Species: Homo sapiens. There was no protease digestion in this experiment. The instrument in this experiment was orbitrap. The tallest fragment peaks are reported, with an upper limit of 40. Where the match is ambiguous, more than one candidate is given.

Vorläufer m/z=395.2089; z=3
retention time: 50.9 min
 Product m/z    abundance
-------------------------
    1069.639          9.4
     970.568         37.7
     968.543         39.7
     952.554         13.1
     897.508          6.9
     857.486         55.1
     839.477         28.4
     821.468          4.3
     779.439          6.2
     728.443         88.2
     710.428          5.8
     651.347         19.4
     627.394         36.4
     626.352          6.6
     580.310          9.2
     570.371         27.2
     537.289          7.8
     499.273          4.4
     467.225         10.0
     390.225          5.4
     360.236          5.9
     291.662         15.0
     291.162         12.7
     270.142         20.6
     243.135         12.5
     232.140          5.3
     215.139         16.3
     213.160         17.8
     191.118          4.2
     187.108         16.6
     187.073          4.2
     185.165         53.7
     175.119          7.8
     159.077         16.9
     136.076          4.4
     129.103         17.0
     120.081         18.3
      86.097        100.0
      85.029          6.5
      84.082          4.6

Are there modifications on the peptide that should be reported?
No, there is none to report.

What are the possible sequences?
#1 DAFAKAIYER [99%]

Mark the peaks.
175.119 y1 +R | 467.225 y3 +YE | 580.310 y4 +I | 651.347 y5 +A | 779.439 y6 +K | 390.225 y6^2 | 499.273 y8^2 +FA | 187.073 b2 +DA | 159.077 a2 | 84.082 imm. K-17 | 86.097 imm. L/I | 120.081 imm. F | 136.076 imm. Y
Probably mixed in: IVIETGPLKGR, charge 3, m/z 394.91; its peaks: 213.160 b2 | 232.140 y2 | 360.236 y3 | 570.371 y5 | 627.394 y6 | 728.443 y7 | 857.486 y8 | 970.568 y9 | 1069.639 y10